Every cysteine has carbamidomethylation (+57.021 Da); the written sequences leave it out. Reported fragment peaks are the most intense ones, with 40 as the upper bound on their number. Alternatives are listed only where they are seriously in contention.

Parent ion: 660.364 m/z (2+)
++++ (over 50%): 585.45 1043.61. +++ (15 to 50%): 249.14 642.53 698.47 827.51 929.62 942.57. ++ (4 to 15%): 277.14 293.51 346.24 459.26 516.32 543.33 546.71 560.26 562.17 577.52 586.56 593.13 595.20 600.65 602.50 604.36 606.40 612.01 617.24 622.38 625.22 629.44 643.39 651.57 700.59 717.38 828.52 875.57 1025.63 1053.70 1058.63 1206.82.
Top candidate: LYTDEIPLLSR
Certainty: 99%
Also possible: n/a
Molecular formula: C60H98N14O19
Calculated mass: 1318.7133 Da
Cleavages seen: 7 of 10
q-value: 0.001
Order taken from the database: P7-L9, S10-R11
Peak identities:
a2 249.14
b2 277.14
y5++ 293.51
y5 585.45
y5 iso1 586.56
b5-H2O 604.36
b5 622.38
precursor-H2O++ 651.57
y6 698.47
b6-H2O 717.38
y7 827.51
y7 iso1 828.52
y8 942.57
y9-H2O 1025.63
y9 1043.61
b9 1058.63
y10 1206.82

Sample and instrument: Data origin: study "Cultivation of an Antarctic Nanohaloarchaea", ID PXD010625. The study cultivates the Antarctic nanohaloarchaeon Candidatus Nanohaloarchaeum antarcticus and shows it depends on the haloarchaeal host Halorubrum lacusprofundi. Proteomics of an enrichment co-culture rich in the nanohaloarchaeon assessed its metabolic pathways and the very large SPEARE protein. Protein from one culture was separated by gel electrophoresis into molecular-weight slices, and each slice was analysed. Recorded for this sample: run type: fraction series; organism: Candidatus Nanohaloarchaeum antarcticus with Halorubrum lacusprofundi (enrichment co-culture); material: cells (whole cell protein extract); extract: SDS-PAGE gel slice, in-gel trypsin digest; fraction: gel slice 175-315 kDa. The enzyme used for digestion was trypsin. The instrument used was Orbitrap Fusion Lumos. Fragment tolerance: 0.5 m/z.